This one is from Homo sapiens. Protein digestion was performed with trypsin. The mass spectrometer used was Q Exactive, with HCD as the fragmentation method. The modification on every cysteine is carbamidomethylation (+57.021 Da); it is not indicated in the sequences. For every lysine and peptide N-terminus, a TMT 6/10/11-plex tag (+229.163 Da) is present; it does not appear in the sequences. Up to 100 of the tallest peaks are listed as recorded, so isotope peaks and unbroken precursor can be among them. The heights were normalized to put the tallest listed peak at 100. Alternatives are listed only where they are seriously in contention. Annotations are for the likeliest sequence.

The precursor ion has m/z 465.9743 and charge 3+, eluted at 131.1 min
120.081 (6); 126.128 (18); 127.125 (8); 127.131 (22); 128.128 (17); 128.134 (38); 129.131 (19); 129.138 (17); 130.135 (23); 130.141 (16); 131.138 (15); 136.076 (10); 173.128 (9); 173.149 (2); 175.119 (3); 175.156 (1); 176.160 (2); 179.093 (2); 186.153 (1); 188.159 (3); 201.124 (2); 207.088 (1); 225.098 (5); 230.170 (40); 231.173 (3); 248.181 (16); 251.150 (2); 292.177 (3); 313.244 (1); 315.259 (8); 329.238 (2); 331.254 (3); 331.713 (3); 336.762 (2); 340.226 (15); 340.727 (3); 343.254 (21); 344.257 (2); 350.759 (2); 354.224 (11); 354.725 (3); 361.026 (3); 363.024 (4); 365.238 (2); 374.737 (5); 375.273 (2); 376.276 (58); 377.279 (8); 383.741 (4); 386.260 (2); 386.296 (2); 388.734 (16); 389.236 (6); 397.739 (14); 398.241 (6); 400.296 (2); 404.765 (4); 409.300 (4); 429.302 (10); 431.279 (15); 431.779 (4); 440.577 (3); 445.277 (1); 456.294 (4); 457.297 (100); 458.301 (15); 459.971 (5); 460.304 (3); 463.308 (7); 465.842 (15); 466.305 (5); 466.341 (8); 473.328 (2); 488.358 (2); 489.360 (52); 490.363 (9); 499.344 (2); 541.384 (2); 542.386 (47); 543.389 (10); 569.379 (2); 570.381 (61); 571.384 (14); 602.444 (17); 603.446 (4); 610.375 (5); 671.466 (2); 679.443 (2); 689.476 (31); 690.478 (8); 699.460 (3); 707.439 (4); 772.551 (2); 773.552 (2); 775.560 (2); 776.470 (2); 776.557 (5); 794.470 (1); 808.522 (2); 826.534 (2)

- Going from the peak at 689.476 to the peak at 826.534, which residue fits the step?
  The gap amounts to 137.058; the matching residue is histidine (H) at residue mass 137.059.

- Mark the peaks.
  376.276 [y(1)], 489.360 [y(2)], 602.444 [y(3)], 689.476 [y(4)], 826.534 [y(5)], 343.254 [b(1)], 457.297 [b(2)], 570.381 [b(3)], 707.439 [b(4)], 354.224 [b(4)^2+], 794.470 [b(5)], 397.739 [b(5)^2+], 671.466 [y(4)-18], 808.522 [y(5)-18], 404.765 [y(5)-18^2+], 388.734 [b(5)-18^2+], 445.277 [b(6)-18^2+], 315.259 [a(1)], 429.302 [a(2)], 542.386 [a(3)], 679.443 [a(4)], 459.971 [precursor-18^3+], 173.128 [SI-28 internal], 201.124 [SI internal], 207.088 [HS-18 internal], 225.098 [HS internal], 251.150 [IH internal], 230.170 [whole tag], 126.128 [tag reporter], 127.125 [tag reporter], 127.131 [tag reporter], 128.128 [tag reporter], 128.134 [tag reporter], 129.131 [tag reporter], 129.138 [tag reporter], 130.135 [tag reporter], 130.141 [tag reporter], 131.138 [tag reporter], 231.173 [whole tag isotope], 344.257 [b(1) isotope], 354.725 [b(4)^2+ isotope], 377.279 [y(1) isotope], 389.236 [b(5)-18^2+ isotope], 398.241 [b(5)^2+ isotope], 458.301 [b(2) isotope], 460.304 [precursor-18^3+ isotope], 490.363 [y(2) isotope], 543.389 [a(3) isotope], 571.384 [b(3) isotope], 603.446 [y(3) isotope], 690.478 [y(4) isotope]

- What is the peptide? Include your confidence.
  LNIHSIIK [confident]

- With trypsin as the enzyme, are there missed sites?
  No site was missed.

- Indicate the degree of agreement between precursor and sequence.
  By calculation the m/z is 465.9744, which means an error of -0.3 ppm.